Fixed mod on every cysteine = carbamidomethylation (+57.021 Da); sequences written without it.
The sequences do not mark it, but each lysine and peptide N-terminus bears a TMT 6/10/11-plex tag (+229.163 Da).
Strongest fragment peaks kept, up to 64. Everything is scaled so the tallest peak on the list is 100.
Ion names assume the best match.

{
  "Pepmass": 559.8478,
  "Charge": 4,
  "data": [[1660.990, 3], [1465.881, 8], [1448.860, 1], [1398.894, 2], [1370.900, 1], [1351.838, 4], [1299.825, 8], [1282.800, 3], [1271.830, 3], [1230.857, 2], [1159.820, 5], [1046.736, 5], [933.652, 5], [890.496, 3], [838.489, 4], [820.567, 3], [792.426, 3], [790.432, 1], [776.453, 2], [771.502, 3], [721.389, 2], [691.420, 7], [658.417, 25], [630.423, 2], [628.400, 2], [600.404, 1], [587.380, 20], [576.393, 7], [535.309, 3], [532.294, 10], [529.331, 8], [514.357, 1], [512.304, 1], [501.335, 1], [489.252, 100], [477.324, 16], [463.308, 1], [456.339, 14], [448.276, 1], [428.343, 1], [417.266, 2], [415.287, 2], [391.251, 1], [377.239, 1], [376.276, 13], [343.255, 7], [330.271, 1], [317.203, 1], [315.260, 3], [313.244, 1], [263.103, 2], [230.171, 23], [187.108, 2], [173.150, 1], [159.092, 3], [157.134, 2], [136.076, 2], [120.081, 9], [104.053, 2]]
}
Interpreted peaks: y1 = 376.276 | y2 = 477.324 | y3 = 576.393 | y4 = 691.420 | y5 = 838.489 | y8 = 1351.838 | y9 = 1465.881 | b1 = 343.255 | b2 = 456.339 | b3 = 587.380 | b4 = 658.417 | b5 = 771.502 | b8 = 1299.825 | b9 = 1398.894 | b11 = 1660.990 | y9-NH3 = 1448.860 | b8-NH3 = 1282.800 | a1 = 315.260 | a2 = 428.343 | a4 = 630.423 | a8 = 1271.830 | a9 = 1370.900 | internal FD = 263.103 | internal GK = 415.287 | internal GKV = 514.357 | internal NGK = 529.331 | internal NGKV = 628.400 | M immonium = 104.053 | F immonium = 120.081 | tag ion = 230.171
Possible identities:
  ILMAINGKVFDVTK [very strong, 99%]
Modifications: only the fixed ones | Theoretical neutral mass: 2235.3633 Da | Mass error: -0.6 ppm | Share of listed intensity explained: 54% | Protein: Membrane-associated progesterone receptor component 1 (PGRMC1, O00264) | Protein's organism: Homo sapiens

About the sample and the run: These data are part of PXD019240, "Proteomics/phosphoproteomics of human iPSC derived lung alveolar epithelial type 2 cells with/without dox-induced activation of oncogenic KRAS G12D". The material is from Homo sapiens. Sample details: strain: iPSC line with NKX2-1 GFP and SFTPC tdTomato reporters; material: iPSC-derived alveolar epithelial type 2 cells; genotype: doxycycline-inducible KRAS G12D in AAVS1; extract: whole proteome; tmt mix: doxycycline vs vehicle. Peptides were produced with trypsin as the protease. Instrument | Q Exactive HF-X. These are deconvoluted peaks, so an ion of higher charge, the precursor included, can appear at its 1+ m/z.